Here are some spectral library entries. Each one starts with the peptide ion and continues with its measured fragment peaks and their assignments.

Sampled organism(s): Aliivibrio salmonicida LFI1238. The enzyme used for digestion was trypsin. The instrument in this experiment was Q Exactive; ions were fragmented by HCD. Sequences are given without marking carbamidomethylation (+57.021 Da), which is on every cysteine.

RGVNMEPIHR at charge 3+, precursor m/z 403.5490
84.045	66	immonium E-H2O
84.081	82	?
86.097	78	immonium L/I
88.040	5	?
92.174	32	?
97.412	5	?
101.071	8	?
102.055	98	immonium E
104.053	58	immonium M
110.072	100	immonium H
120.081	7	?
127.073	5	?
129.018	7	?
129.102	98	?
130.050	8	?
130.086	20	?
136.076	18	?
138.055	41	?
138.066	6	?
143.118	19	?
147.113	52	?
149.024	5	?
155.082	7	?
157.013	6	?
163.122	5	?
171.138	6	?
175.119	60	y1
185.081	26	?
187.144	7	?
193.970	5	?
219.080	18	?
221.128	7	?
223.064	29	?
225.043	6	?
226.155	25	?
244.165	86	?
250.993	5	?
255.796	6	?
261.661	10	y4++
262.151	7	?
273.134	23	?
286.151	6	?
291.805	5	?
299.061	20	?
301.129	45	?
303.178	9	?
334.864	5	?
408.782	5	?
425.262	6	y3
427.241	71	b4
429.247	7	?
430.187	7	?
432.749	8	?
474.267	23	?
522.314	68	y4
530.286	24	a5
548.247	10	?
558.282	24	b5
563.224	23	?
587.349	10	?
677.292	7	?
680.826	5	?
860.277	6	?
1060.963	5	?
ID confidence: 0.99

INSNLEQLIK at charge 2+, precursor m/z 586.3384
84.045	7	immonium E-H2O
84.081	15	immonium K-NH3
86.097	100	immonium L/I
87.056	4	immonium N
88.040	3	?
101.071	4	immonium Q
102.055	4	immonium E
104.053	3	?
110.072	10	?
115.087	3	?
120.081	16	?
129.066	2	?
129.102	43	y1-H2O
130.086	10	y1-NH3
136.076	4	?
141.102	3	?
143.081	2	?
143.118	3	?
147.113	16	y1
155.118	1	?
157.097	8	?
157.133	5	?
167.093	3	?
171.113	2	?
175.119	3	?
183.113	9	?
185.128	2	?
197.128	4	?
199.180	2	?
200.139	4	a2
201.123	2	?
202.082	4	int(NS)
211.108	5	b2-NH3
215.139	13	int(LE-CO)
225.123	2	int(LE-H2O)
228.134	13	b2
233.165	2	?
234.145	2	?
242.150	3	int(QL)
243.134	9	int(LE)
246.181	3	?
260.197	4	y2
268.165	2	?
272.124	2	?
290.150	2	?
296.161	2	?
308.172	2	?
314.171	2	?
315.165	2	b3
353.181	2	int(LEQ-H2O)
367.161	2	?
371.192	4	int(LEQ)
373.280	2	y3
381.177	2	?
381.249	2	?
501.339	2	y4
517.299	3	?
616.365	3	?
630.381	3	y5
727.398	2	?
743.466	2	y6
744.418	2	?
857.510	2	y7
944.540	3	y8
ID confidence: 0.99

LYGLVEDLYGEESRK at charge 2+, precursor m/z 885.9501
129.102	19	y1-H2O
130.086	4	y1-NH3
131.118	4	?
136.076	46	immonium Y
143.118	8	int(GL-CO)
147.113	6	y1
171.113	10	int(GL)
175.119	11	?
185.165	8	int(LV-CO)
199.180	3	?
201.123	5	int(VE-CO)
213.160	6	int(LV)
216.098	4	?
221.092	9	int(YG)
225.123	3	?
225.160	3	?
227.175	3	?
229.118	7	int(VE)
242.150	9	?
249.160	54	a2
262.151	5	?
270.181	12	int(GLV)
277.155	32	b2
284.197	4	?
289.155	4	?
298.140	4	?
334.176	100	b3
344.144	6	int(VED)
383.265	4	?
388.222	4	?
390.246	14	y3
402.238	4	?
405.250	5	?
419.265	25	a4
433.244	10	int(YGLV)
444.257	5	?
447.260	11	b4
501.307	4	?
518.337	5	?
519.289	10	y4
577.258	6	?
648.330	4	y5
662.822	5	y11++
705.352	34	y6
740.320	6	?
747.875	9	y13++
790.398	4	b7
829.408	5	y14++
851.392	5	y7-NH3
853.405	6	?
868.416	33	y7
968.431	4	?
981.500	27	y8
1021.550	6	?
1096.527	25	y9
1098.485	3	?
1149.648	3	?
1150.649	4	?
1196.542	5	?
1207.561	7	y10-H2O
1225.570	46	y10
1324.639	31	y11
1494.744	14	y13
1529.785	3	?
ID confidence: 0.99

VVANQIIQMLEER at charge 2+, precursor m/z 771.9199
110.071	6	?
120.081	11	?
129.102	4	?
132.077	7	?
136.076	6	?
141.066	5	?
158.092	6	y1-NH3
169.061	4	?
171.113	5	int(VA)
171.149	98	a2
175.119	30	y1
186.087	18	int(AN)
199.144	78	b2
200.139	5	?
203.113	8	?
214.155	6	int(QI-CO)
226.082	8	?
242.149	10	int(QI)
243.108	27	int(NQ)
269.124	3	?
270.181	15	b3
285.155	6	int(VAN)
297.119	11	?
302.182	3	?
304.161	31	y2
314.145	35	int(ANQ)
339.166	5	?
339.202	5	?
355.233	4	int(QII)
356.192	11	int(NQI)
365.181	8	?
373.190	3	int(IQM)
382.208	8	?
384.223	10	b4
396.187	6	?
401.250	6	?
410.203	8	?
413.214	10	int(VANQ)
427.230	11	int(ANQI)
433.204	20	y3
467.261	4	?
481.277	3	?
492.245	4	?
495.256	14	b5-NH3
509.271	5	?
512.283	13	b5
526.298	5	?
546.288	17	y4
571.303	4	y9-H2O++
580.346	5	?
608.339	6	b6-NH3
625.367	5	b6
677.328	28	y5
787.375	8	y6-H2O
788.361	11	y6-NH3
805.386	50	y6
918.470	100	y7
928.454	4	?
1031.554	46	y8
1142.584	5	y9-NH3
1159.613	16	y9
1273.657	12	y10
1327.665	4	y11-NH3
1344.693	22	y11
ID confidence: 0.99

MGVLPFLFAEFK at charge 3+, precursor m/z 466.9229
102.055	2	immonium E
103.055	3	?
104.053	6	immonium M
110.072	3	?
120.081	100	immonium F
129.102	32	y1-H2O
130.086	9	y1-NH3
136.076	14	?
141.102	2	?
147.113	14	y1
157.134	7	?
159.092	2	?
173.129	11	?
175.119	9	?
185.128	3	?
185.165	5	int(VL-CO)
189.070	2	b2
191.117	9	int(FA-CO)
197.128	2	?
201.087	5	int(AE)
201.124	5	?
213.160	3	int(VL)
215.139	3	?
217.133	3	int(PF-CO)
219.112	9	int(FA)
229.119	2	?
231.113	2	?
233.132	6	?
233.165	20	int(FL-CO)
237.124	2	?
240.133	2	?
243.134	2	?
245.128	7	int(PF)
261.160	3	int(FL)
288.137	11	b3
294.181	21	y2
329.193	2	?
348.155	6	int(FAE)
361.026	2	?
373.226	2	a4
385.190	7	?
401.220	6	b4
405.211	2	y3-H2O
411.098	2	?
423.225	2	y3
433.086	2	?
442.277	2	?
458.239	2	?
494.260	6	y4
498.272	2	b5
500.273	2	?
522.240	4	?
533.791	2	?
545.303	2	?
551.319	2	?
598.313	3	?
617.346	3	a6
641.328	12	y5
645.345	2	b6
666.344	7	?
672.366	17	?
755.418	2	?
765.413	3	?
819.433	2	?
ID confidence: 0.99